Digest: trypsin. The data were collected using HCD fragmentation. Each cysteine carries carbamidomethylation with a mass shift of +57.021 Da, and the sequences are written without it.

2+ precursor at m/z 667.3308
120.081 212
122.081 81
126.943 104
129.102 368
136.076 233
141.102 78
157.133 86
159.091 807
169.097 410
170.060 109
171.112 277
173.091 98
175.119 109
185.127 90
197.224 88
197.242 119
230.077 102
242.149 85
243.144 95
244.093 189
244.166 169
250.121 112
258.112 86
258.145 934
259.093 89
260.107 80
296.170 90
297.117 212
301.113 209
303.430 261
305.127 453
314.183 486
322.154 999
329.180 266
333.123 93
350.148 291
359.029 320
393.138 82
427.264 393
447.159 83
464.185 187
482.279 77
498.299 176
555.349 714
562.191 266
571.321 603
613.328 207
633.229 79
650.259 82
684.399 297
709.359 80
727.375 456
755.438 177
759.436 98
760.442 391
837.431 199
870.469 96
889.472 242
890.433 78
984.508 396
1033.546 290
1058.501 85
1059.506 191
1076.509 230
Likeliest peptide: WYNDALGGKAPAA, probability 99%
Formula: C61H88N16O18
Explained intensity: 54%
Cleavages seen: 7 of 12
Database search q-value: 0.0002
Peak labels: {"a2": 322.154, "y3": 258.145, "immonium W": 159.091, "y7": 571.321, "GGKA internal": 314.183, "AP internal": 169.097, "y11": 984.508, "y8": 684.399, "b2": 350.148, "LG internal": 171.112, "y4": 329.180, "b4-NH3": 562.191, "immonium Y": 136.076, "b10": 1076.509, "NDA internal": 301.113, "b3": 464.185, "y9": 755.438, "ND internal": 230.077, "y10": 870.469, "GGK internal": 243.144, "AL internal": 185.127, "AL-CO internal": 157.133, "b10-H2O": 1058.501, "ALG internal": 242.149, "b3-NH3": 447.159, "YND internal": 393.138, "b5": 650.259, "b5-NH3": 633.229, "AP-CO internal": 141.102}